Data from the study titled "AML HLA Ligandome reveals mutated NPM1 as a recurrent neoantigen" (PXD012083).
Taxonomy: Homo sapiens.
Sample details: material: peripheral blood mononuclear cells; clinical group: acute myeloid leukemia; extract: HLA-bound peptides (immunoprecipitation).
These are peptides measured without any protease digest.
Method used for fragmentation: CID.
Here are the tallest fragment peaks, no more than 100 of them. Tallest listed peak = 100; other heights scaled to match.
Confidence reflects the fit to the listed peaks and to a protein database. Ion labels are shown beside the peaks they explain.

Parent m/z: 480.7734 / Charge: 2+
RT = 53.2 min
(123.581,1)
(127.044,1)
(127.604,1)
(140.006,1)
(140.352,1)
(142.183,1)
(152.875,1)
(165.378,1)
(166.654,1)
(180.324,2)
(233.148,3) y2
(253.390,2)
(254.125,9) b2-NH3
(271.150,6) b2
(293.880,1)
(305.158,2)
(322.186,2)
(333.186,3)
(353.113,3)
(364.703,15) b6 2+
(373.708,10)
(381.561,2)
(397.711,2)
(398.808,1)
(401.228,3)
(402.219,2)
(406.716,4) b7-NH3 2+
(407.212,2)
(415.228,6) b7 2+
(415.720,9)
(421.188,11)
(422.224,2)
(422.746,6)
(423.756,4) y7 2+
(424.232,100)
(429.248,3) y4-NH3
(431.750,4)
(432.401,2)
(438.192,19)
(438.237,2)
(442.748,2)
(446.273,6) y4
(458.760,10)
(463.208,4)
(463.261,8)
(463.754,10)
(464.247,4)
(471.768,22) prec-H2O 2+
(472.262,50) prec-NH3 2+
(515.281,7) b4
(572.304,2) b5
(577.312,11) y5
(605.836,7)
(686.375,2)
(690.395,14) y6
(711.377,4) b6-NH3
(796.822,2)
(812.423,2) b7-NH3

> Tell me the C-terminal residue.
L/I = leucine or isoleucine.

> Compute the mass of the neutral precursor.
Subtract 1.00728 from the m/z and multiply the result by 2: 959.532 Da.

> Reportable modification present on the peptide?
No, nothing to report.

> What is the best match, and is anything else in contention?
1) NRLMGRTL: very high, 99%

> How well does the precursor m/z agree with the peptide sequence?
The computed m/z is 480.7740; the error is therefore -1.3 ppm.

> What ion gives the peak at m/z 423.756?
The annotation at m/z 423.756 is y7 2+, which stands for the last 7 residues (RLMGRTL), charge 2+.

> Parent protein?
BAG family molecular chaperone regulator 2 (BAG2, O95816), residues 85 to 92.

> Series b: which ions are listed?
b2, b4, b5, b6 and b7.